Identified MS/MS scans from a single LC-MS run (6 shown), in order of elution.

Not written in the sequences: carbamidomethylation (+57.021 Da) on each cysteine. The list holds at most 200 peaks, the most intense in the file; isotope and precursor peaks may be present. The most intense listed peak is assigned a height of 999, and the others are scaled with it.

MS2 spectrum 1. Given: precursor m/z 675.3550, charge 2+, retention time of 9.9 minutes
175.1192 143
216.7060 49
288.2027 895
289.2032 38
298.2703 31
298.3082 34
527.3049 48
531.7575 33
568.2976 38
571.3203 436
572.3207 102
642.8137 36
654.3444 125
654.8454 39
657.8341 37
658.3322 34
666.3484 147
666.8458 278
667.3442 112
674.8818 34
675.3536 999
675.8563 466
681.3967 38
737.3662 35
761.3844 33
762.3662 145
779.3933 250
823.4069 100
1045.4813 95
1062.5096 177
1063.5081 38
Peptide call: RVRDHDPADIR, 90%
Calculated monoisotopic mass: 1348.6960 Da | Explained intensity: 90% | Taxon: Frankia alni | Neutral mass: 1348.695 Da | Order not shown by the fragments: R1-D4, H5-D6, P7-D9
Marked peaks: y1 at 175.1192 | y2 at 288.2027 | y2 isotope at 289.2032 | b4 at 527.3049 | b9^2 at 531.7575 | y5 at 571.3203 | y5 isotope at 572.3207 | precursor-18^2 at 666.3484 | precursor-17^2 at 666.8458 | precursor-17^2 isotope at 667.3442 | precursor^2 at 675.3536 | precursor^2 isotope at 675.8563 | b6-18 at 761.3844 | b6-17 at 762.3662 | b6 at 779.3933 | y7 at 823.4069 | b9-17 at 1045.4813 | b9 at 1062.5096 | b9 isotope at 1063.5081

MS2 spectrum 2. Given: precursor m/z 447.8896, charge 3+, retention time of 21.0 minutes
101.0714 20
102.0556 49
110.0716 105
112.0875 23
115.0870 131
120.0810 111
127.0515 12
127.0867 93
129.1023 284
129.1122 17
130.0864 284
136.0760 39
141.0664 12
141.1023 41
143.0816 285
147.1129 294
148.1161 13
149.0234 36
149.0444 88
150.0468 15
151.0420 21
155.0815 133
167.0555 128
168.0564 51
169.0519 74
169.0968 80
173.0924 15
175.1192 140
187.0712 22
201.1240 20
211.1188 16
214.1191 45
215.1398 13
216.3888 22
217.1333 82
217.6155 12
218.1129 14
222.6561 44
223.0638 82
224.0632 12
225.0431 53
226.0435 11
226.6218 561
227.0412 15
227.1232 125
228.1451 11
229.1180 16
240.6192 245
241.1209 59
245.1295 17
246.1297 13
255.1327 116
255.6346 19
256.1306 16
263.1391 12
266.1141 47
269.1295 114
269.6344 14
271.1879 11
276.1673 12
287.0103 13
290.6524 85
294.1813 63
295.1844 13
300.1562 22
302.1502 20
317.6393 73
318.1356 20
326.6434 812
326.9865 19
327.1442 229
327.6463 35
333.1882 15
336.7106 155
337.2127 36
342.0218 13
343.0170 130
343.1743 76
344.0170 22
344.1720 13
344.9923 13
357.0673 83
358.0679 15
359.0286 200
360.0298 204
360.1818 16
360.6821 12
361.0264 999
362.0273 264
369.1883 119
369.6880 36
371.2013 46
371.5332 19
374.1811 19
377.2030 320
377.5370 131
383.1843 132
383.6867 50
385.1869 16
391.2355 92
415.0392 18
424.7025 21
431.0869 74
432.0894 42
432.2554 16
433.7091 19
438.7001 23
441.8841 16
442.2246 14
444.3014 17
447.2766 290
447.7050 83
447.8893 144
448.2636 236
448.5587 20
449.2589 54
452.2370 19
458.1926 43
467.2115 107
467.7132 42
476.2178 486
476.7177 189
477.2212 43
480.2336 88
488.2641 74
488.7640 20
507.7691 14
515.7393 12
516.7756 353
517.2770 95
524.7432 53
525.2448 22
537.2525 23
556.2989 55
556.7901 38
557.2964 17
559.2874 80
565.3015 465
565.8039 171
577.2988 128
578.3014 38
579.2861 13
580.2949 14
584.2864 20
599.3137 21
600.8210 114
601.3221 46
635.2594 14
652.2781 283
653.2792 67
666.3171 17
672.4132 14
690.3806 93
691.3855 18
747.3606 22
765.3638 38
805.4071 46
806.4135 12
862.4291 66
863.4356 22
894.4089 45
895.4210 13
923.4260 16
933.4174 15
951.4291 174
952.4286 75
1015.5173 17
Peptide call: ARDHGDLEGPFK, 99%
Calculated monoisotopic mass: 1340.6473 Da | Explained intensity: 41% | Taxon: Frankia alni | Neutral mass: 1340.647 Da | Order not shown by the fragments: A1-R2
Marked peaks: immonium E at 102.0556 | immonium H at 110.0716 | immonium R-17 at 112.0875 | immonium F at 120.0810 | y1-18 at 129.1023 | immonium R at 129.1122 | y1-17 at 130.0864 | y1 at 147.1129 | y1 isotope at 148.1161 | b2-17 at 211.1188 | b2 at 228.1451 | b4^2 at 240.6192 | b4^2 isotope at 241.1209 | b5^2 at 269.1295 | y2 at 294.1813 | y2 isotope at 295.1844 | internal LEG at 300.1562 | internal GPF at 302.1502 | b6-18^2 at 317.6393 | b6^2 at 326.6434 | b6^2 isotope at 327.1442 | b6^2 2nd isotope at 327.6463 | b3 at 343.1743 | b7-18^2 at 374.1811 | b7^2 at 383.1843 | b7^2 isotope at 383.6867 | y3 at 391.2355 | b8-18^2 at 438.7001 | precursor-18^3 at 441.8841 | precursor^3 at 447.8893 | a4 at 452.2370 | b9-18^2 at 467.2115 | b9-18^2 isotope at 467.7132 | b9^2 at 476.2178 | b9^2 isotope at 476.7177 | b9^2 2nd isotope at 477.2212 | b4 at 480.2336 | b10-18^2 at 515.7393 | b10^2 at 524.7432 | b10^2 isotope at 525.2448 | b5 at 537.2525 | y5-18 at 559.2874 | y5 at 577.2988 | y5 isotope at 578.3014 | b6-17 at 635.2594 | b6 at 652.2781 | b6 isotope at 653.2792 | y6 at 690.3806 | y6 isotope at 691.3855 | b7-18 at 747.3606 | b7 at 765.3638 | y7 at 805.4071 | y7 isotope at 806.4135 | y8 at 862.4291 | y8 isotope at 863.4356 | b8 at 894.4089 | b9-18 at 933.4174 | b9 at 951.4291 | b9 isotope at 952.4286

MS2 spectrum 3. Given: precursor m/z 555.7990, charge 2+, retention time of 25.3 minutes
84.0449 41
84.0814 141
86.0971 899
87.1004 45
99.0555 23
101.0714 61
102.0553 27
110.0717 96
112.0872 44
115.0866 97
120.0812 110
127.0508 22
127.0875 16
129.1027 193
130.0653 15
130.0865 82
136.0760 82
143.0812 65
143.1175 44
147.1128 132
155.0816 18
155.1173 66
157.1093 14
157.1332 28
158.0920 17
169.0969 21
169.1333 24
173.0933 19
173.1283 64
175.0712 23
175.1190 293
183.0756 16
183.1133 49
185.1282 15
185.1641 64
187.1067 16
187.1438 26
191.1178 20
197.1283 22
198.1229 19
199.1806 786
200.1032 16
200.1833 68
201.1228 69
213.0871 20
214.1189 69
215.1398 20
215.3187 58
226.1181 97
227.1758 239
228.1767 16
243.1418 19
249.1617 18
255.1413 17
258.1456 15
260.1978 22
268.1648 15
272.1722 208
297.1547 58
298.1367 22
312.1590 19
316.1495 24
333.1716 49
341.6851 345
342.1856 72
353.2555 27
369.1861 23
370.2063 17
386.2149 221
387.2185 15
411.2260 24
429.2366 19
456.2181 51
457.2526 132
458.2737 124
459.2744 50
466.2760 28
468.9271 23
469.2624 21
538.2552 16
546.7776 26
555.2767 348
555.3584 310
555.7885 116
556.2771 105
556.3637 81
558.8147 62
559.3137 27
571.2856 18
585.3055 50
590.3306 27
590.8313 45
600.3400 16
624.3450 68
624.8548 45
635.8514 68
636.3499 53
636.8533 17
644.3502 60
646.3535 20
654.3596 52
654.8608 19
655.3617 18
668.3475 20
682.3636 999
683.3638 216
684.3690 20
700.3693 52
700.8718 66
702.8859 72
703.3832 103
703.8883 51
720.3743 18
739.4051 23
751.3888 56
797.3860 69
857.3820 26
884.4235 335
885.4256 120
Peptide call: LLSDPQAPGGR, 99%
Calculated monoisotopic mass: 1109.5829 Da | Explained intensity: 56% | Taxon: Frankia alni | Neutral mass: 1109.583 Da | Order not shown by the fragments: P8-G10
Marked peaks: immonium Q-17 at 84.0449 | immonium L/I at 86.0971 | immonium L/I isotope at 87.1004 | immonium Q at 101.0714 | immonium R-17 at 112.0872 | internal PG-28 at 127.0875 | internal PG at 155.0816 | y1-18 at 157.1093 | y1-17 at 158.0920 | internal AP at 169.0969 | internal LS-28 at 173.1283 | y1 at 175.1190 | internal LS-18 at 183.1133 | internal PQ-28 at 198.1229 | a2 at 199.1806 | internal QA at 200.1032 | a2 isotope at 200.1833 | internal LS at 201.1228 | internal DP at 213.0871 | internal PQ at 226.1181 | b2 at 227.1758 | b2 isotope at 228.1767 | internal PQA at 297.1547 | internal LSD at 316.1495 | y7-17^2 at 333.1716 | y7^2 at 341.6851 | y7^2 isotope at 342.1856 | y4-17 at 369.1861 | y4 at 386.2149 | y4 isotope at 387.2185 | b4-18 at 411.2260 | b4 at 429.2366 | y5 at 457.2526 | y6 at 585.3055 | y7 at 682.3636 | y7 isotope at 683.3638 | y7 2nd isotope at 684.3690 | y8 at 797.3860 | y9 at 884.4235 | y9 isotope at 885.4256

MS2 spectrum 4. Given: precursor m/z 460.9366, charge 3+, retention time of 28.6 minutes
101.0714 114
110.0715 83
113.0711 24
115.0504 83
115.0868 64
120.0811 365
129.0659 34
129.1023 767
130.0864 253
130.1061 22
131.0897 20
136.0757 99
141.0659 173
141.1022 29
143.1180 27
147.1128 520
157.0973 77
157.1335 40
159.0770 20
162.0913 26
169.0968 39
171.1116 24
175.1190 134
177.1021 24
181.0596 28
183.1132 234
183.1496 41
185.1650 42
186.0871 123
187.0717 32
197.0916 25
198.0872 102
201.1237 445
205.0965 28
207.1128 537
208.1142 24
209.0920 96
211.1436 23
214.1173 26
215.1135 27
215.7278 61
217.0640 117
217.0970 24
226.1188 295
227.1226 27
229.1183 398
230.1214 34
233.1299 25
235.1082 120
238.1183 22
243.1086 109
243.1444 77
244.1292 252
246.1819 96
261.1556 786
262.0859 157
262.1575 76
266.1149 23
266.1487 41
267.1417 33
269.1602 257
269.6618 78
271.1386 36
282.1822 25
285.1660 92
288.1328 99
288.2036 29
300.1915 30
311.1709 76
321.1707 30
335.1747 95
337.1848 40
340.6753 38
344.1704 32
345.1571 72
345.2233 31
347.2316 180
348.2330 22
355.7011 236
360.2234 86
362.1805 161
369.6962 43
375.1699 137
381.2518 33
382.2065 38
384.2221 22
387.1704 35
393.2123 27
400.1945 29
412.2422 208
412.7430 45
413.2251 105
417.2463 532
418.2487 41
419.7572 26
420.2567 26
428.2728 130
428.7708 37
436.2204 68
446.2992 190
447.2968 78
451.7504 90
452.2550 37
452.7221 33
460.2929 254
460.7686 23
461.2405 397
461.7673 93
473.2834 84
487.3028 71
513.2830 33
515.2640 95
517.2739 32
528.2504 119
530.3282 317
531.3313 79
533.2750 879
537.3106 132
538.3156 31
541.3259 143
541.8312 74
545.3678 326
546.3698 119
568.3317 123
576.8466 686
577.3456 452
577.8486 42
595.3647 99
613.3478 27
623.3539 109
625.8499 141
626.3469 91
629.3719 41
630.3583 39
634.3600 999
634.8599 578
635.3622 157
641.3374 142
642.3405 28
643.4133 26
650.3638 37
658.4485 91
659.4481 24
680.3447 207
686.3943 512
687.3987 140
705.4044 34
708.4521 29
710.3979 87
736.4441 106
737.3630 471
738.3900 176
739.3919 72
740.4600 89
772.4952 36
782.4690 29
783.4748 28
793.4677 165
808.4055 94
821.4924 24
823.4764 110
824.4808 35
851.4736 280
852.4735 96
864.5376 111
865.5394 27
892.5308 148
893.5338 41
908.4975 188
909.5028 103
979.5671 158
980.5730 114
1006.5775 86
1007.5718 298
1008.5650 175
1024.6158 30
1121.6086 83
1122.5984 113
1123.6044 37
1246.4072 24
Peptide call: IDAGRQPLIGVNK, 99%
Calculated monoisotopic mass: 1379.7885 Da | Explained intensity: 43% | Taxon: Frankia alni | Neutral mass: 1379.788 Da | Order not shown by the fragments: G4-R5
Marked peaks: immonium Q at 101.0714 | y1-18 at 129.1023 | y1-17 at 130.0864 | y1-18 isotope at 130.1061 | y1-17 isotope at 131.0897 | y1 at 147.1128 | a2 at 201.1237 | b2 at 229.1183 | b2 isotope at 230.1214 | y2-18 at 243.1444 | y2-17 at 244.1292 | y2 at 261.1556 | y2 isotope at 262.1575 | internal GVN at 271.1386 | internal AGR at 285.1660 | b6^2 at 321.1707 | y3 at 360.2234 | b7^2 at 369.6962 | internal PLIG at 381.2518 | internal IGVN at 384.2221 | internal DAGR at 400.1945 | internal AGRQ at 413.2251 | y4 at 417.2463 | y4 isotope at 418.2487 | b5 at 513.2830 | y5 at 530.3282 | y5 isotope at 531.3313 | y10^2 at 541.3259 | y10^2 isotope at 541.8312 | y11-17^2 at 568.3317 | y11^2 at 576.8466 | y11^2 isotope at 577.3456 | y11^2 2nd isotope at 577.8486 | y12-17^2 at 625.8499 | y12-17^2 isotope at 626.3469 | y12^2 at 634.3600 | y12^2 isotope at 634.8599 | y12^2 2nd isotope at 635.3622 | b6 at 641.3374 | b6 isotope at 642.3405 | y6 at 643.4133 | a7 at 710.3979 | b7 at 738.3900 | b7 isotope at 739.3919 | y7 at 740.4600 | a8 at 823.4764 | a8 isotope at 824.4808 | b8 at 851.4736 | b8 isotope at 852.4735
Another precursor seems to contribute: GGAGFPTGMK [z=2] - b2 at 115.0504 | b3 at 186.0871 | b4 at 243.1086 | y3 at 335.1747 | y4 at 436.2204 | y5 at 533.2750 | y6 at 680.3447 | y7 at 737.3630 | y8 at 808.4055

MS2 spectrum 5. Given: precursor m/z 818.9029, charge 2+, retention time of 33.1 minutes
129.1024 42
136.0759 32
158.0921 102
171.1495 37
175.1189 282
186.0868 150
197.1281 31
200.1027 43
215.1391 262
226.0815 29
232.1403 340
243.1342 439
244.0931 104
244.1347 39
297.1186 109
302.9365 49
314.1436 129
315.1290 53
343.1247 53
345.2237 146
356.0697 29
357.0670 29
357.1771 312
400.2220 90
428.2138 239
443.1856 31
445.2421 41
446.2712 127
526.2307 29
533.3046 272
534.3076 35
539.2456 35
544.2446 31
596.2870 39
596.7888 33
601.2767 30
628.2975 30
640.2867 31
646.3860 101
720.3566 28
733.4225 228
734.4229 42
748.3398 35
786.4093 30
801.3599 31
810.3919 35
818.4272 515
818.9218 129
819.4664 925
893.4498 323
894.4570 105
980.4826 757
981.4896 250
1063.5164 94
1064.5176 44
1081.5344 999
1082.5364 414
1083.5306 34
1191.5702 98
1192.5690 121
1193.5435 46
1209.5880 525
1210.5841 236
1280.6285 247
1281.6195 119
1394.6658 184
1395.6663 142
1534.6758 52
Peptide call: IENAQTSCSLSTLGR, 99%
Calculated monoisotopic mass: 1635.7886 Da | Explained intensity: 78% | Taxon: Frankia alni | Neutral mass: 1635.791 Da | Order not shown by the fragments: I1-E2
Marked peaks: y1-17 at 158.0921 | y1 at 175.1189 | internal NA at 186.0868 | internal AQ at 200.1027 | a2 at 215.1391 | internal EN-18 at 226.0815 | y2 at 232.1403 | b2 at 243.1342 | internal EN at 244.0931 | b2 isotope at 244.1347 | internal ENA-18 at 297.1186 | internal NAQ at 314.1436 | internal ENA at 315.1290 | y3 at 345.2237 | b3 at 357.1771 | a4 at 400.2220 | b4 at 428.2138 | internal ENAQ at 443.1856 | y4 at 446.2712 | y5 at 533.3046 | y5 isotope at 534.3076 | b5-17 at 539.2456 | y11-18^2 at 596.2870 | y11-18^2 isotope at 596.7888 | y6 at 646.3860 | y7 at 733.4225 | y7 isotope at 734.4229 | precursor-17^2 at 810.3919 | y8 at 893.4498 | y8 isotope at 894.4570 | y9 at 980.4826 | y9 isotope at 981.4896 | y10-18 at 1063.5164 | y10-18 isotope at 1064.5176 | y10 at 1081.5344 | y10 isotope at 1082.5364 | y10 2nd isotope at 1083.5306 | y11-18 at 1191.5702 | y11-17 at 1192.5690 | y11 at 1209.5880 | y11 isotope at 1210.5841 | y12 at 1280.6285 | y13 at 1394.6658 | y13 isotope at 1395.6663

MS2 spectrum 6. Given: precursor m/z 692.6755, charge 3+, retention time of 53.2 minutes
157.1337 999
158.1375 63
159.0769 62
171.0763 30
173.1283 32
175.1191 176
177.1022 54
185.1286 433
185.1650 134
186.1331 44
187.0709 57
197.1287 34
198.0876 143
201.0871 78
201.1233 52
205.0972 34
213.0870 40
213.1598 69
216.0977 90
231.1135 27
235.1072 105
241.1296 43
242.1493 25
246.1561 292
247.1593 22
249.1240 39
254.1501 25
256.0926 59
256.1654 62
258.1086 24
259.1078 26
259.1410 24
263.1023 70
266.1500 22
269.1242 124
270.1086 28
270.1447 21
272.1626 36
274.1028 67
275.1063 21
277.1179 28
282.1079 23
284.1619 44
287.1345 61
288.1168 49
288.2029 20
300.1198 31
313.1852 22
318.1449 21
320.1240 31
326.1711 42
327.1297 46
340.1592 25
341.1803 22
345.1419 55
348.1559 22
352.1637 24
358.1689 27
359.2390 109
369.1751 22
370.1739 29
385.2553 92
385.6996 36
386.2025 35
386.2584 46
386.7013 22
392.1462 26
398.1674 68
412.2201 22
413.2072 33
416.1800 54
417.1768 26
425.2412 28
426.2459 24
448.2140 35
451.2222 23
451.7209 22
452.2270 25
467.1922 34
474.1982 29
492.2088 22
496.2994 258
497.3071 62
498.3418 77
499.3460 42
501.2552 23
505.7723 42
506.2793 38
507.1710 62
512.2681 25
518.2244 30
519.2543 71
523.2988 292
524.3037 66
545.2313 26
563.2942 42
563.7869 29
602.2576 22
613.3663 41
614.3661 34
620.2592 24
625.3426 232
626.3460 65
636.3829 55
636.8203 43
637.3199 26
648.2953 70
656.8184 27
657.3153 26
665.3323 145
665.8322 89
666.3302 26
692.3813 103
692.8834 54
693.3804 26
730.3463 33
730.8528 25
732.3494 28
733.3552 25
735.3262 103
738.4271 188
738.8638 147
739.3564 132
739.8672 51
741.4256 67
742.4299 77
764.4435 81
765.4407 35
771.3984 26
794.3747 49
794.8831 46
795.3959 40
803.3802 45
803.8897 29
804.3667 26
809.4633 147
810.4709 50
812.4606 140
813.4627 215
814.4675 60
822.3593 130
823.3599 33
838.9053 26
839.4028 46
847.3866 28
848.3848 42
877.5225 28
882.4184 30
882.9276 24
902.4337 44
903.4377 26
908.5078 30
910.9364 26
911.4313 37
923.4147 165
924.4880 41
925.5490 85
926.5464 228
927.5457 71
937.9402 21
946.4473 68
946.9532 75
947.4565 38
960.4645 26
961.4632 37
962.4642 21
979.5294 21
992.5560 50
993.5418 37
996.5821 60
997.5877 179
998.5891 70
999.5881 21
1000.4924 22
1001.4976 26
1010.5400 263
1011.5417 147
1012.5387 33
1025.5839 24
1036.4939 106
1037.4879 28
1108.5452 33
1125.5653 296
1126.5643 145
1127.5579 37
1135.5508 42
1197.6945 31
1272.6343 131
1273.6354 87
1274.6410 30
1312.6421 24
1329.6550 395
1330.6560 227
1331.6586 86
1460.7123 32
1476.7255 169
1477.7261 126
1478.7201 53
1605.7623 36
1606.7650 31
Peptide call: AIAGSAEFGFDSNALEHLAR, 99%
Calculated monoisotopic mass: 2075.0072 Da | Explained intensity: 56% | Taxon: Frankia alni | Neutral mass: 2075.005 Da | Order not shown by the fragments: A1-I2, S12-N13
Marked peaks: a2 at 157.1337 | a2 isotope at 158.1375 | internal SA at 159.0769 | y1 at 175.1191 | internal FG-28 at 177.1022 | b2 at 185.1286 | b2 isotope at 186.1331 | internal AGS-18 at 198.0876 | internal AE at 201.0871 | internal FG at 205.0972 | internal AGS at 216.0977 | internal FD-28 at 235.1072 | internal IAG at 242.1493 | y2 at 246.1561 | y2 isotope at 247.1593 | internal EF-28 at 249.1240 | b3 at 256.1654 | internal EF-18 at 259.1078 | internal FD at 263.1023 | internal SAE-18 at 270.1086 | internal EF at 277.1179 | internal AGSA at 287.1345 | internal SAE at 288.1168 | b4 at 313.1852 | internal GFD at 320.1240 | internal GSAE at 345.1419 | internal AEF at 348.1559 | internal FGF at 352.1637 | y3 at 359.2390 | internal SNAL at 386.2025 | internal FGFD at 467.1922 | y4 at 496.2994 | y4 isotope at 497.3071 | y9^2 at 505.7723 | y5 at 625.3426 | y5 isotope at 626.3460 | y11^2 at 636.8203 | y11^2 isotope at 637.3199 | y12-17^2 at 656.8184 | y12-17^2 isotope at 657.3153 | y12^2 at 665.3323 | y12^2 isotope at 665.8322 | y12^2 2nd isotope at 666.3302 | y13-17^2 at 730.3463 | y13-17^2 isotope at 730.8528 | y6 at 738.4271 | y13^2 at 738.8638 | y14-18^2 at 794.3747 | y14-18^2 isotope at 794.8831 | y14^2 at 803.3802 | y7 at 809.4633 | y7 isotope at 810.4709 | y15^2 at 838.9053 | y15^2 isotope at 839.4028 | y16^2 at 882.4184 | y16^2 isotope at 882.9276 | y17^2 at 910.9364 | y17^2 isotope at 911.4313 | y18-17^2 at 937.9402 | y18^2 at 946.4473 | y18^2 isotope at 946.9532 | y18^2 2nd isotope at 947.4565 | y9 at 1010.5400 | y9 isotope at 1011.5417 | y9 2nd isotope at 1012.5387 | y10-17 at 1108.5452 | y10 at 1125.5653 | y10 isotope at 1126.5643 | y10 2nd isotope at 1127.5579 | y11 at 1272.6343 | y11 isotope at 1273.6354 | y11 2nd isotope at 1274.6410 | y12 at 1329.6550 | y12 isotope at 1330.6560 | y12 2nd isotope at 1331.6586 | y13 at 1476.7255 | y13 isotope at 1477.7261 | y13 2nd isotope at 1478.7201 | y14 at 1605.7623 | y14 isotope at 1606.7650

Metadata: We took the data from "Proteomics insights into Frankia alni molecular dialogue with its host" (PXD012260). Species: Frankia alni ACN14a. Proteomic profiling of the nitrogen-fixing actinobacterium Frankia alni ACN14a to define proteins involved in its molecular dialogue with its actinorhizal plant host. Conditions of this sample: strain: ACN14a. The digestion used trypsin. Data were collected on Q Exactive.